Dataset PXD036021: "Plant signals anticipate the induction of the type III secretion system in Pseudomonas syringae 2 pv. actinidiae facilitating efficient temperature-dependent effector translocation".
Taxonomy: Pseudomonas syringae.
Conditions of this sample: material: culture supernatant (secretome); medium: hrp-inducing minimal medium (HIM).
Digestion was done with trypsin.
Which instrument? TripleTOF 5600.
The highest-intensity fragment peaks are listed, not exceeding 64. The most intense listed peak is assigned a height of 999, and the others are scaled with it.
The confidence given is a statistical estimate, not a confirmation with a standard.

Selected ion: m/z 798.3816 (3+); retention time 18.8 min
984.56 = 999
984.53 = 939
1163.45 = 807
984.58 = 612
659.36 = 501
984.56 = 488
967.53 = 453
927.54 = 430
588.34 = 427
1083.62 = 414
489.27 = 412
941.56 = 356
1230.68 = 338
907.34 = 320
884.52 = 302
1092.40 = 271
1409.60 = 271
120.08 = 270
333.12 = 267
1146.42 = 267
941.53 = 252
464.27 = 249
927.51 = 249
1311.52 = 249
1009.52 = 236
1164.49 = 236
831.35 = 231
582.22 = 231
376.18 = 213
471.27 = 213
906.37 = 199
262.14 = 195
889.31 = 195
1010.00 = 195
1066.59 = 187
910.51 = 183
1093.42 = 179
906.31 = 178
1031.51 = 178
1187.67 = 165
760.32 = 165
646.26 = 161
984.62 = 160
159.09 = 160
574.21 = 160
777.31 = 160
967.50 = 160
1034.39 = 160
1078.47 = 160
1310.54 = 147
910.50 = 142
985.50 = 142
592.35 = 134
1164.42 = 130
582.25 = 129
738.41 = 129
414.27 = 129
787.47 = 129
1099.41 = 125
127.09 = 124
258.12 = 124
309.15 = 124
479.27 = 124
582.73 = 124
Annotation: F immonium at 120.08, W immonium at 159.09, y2 at 262.14, b3 at 333.12, y3 at 376.18, y9^2 at 471.27, y4 at 489.27, y5 at 588.34, y6 at 659.36, y7 at 787.47, y8 at 884.52, y9 at 941.53, y11 at 1187.67
Potential peptides:
- ANM[+15.9949]PNEM[+15.9949]EWAFVGPKAVLNDK (0.98)
Elemental formula: C105H161N27O33S2
Mass error: +1.6 ppm
Share of listed intensity explained: 21%
Measured neutral mass: 2392.123 Da
Residues the ladder does not order: A1-M3, P4-A10, F11-V12, D20-K21